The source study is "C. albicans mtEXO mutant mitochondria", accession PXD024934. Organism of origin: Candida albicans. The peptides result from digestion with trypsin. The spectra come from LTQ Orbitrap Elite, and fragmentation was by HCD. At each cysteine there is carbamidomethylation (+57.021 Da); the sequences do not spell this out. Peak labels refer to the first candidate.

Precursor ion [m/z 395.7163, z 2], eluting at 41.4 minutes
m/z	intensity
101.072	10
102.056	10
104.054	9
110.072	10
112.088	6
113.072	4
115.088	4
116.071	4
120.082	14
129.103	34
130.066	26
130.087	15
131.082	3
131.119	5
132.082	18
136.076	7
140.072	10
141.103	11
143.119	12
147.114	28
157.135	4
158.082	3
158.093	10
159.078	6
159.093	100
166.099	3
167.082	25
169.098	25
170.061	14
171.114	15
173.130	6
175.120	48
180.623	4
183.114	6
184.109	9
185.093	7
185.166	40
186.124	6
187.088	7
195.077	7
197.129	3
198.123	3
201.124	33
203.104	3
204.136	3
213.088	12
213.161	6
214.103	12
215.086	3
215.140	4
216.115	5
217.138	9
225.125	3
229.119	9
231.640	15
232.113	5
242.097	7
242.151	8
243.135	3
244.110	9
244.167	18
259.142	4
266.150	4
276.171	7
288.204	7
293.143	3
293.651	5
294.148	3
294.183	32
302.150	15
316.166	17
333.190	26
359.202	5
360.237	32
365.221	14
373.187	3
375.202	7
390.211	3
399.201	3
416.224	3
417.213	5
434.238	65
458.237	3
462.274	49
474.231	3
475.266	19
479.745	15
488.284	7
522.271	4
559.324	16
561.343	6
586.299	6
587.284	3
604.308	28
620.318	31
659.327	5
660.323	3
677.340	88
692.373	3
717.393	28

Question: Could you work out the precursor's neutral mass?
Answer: The calculation (m/z − 1.00728) × 2 returns 789.418 Da.

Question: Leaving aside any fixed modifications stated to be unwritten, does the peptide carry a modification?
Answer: No modification to report.

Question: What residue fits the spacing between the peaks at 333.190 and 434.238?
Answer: The interval measures 101.048 and matches threonine (T), residue mass 101.048.

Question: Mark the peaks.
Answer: y1 175.120, y2 276.171, y3 333.190, y4 434.238, y5 620.318, y6 677.340, b2 171.114, y1-NH3 158.093, y2-NH3 259.142, y3-NH3 316.166, y4-H2O 416.224, y4-NH3 417.213, y5-NH3++ 302.150, y6-H2O 659.327, a2 143.119, R-NH3 immonium 112.088, W immonium 159.093

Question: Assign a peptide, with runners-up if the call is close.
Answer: LGWTGTR, firm

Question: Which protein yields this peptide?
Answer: Glucose-signaling factor 2 (CAALFM_C100210CA, A0A1D8PC56), residues 235 to 241.

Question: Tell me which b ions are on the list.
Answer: b2.

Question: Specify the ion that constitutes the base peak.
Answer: The ion observed at m/z 159.093 is W immonium. It represents the immonium ion of tryptophan.